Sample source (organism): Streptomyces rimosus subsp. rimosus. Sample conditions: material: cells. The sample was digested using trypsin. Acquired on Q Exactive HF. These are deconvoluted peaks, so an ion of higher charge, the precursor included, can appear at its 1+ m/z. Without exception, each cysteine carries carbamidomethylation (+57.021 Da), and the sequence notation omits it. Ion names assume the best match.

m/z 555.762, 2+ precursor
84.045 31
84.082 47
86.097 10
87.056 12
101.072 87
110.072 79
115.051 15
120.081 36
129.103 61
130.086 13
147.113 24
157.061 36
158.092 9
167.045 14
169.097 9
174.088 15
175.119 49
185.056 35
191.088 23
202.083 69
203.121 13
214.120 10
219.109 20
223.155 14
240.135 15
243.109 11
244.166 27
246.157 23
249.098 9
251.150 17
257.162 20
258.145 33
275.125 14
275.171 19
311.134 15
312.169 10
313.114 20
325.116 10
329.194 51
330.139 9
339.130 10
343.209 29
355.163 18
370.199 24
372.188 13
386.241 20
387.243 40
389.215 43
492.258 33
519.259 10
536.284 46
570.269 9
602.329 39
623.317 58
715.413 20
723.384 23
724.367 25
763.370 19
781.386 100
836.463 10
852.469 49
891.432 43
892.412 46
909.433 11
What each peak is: 147.113 [y1 +K], 275.171 [y2 +Q], 389.215 [y3 +N], 536.284 [y4 +F], 623.317 [y5 +S], 724.367 [y6 +T], 781.386 [y7 +G], 202.083 [b2 +SN], 330.139 [b3 +Q], 129.103 [y1-H2O], 130.086 [y1-NH3], 257.162 [y2-H2O], 258.145 [y2-NH3], 372.188 [y3-NH3], 519.259 [y4-NH3], 763.370 [y7-H2O], 891.432 [y8-H2O], 892.412 [y8-NH3], 185.056 [b2-NH3], 313.114 [b3-NH3], 174.088 [a2], 84.045 [Q-NH3 immonium], 84.082 [K-NH3 immonium], 87.056 [N immonium], 101.072 [Q immonium], 120.081 [F immonium]
Candidate: SNQGTSFNQK (firm)
Formula: C45H71N15O18
Explained intensity: 53%
Cleavages seen: 8 of 9
Protein match: DNA-directed RNA polymerase subunit beta (rpoB, A0ABY3Z409)
Species: Streptomyces rimosus
Measured neutral mass: 1109.509 Da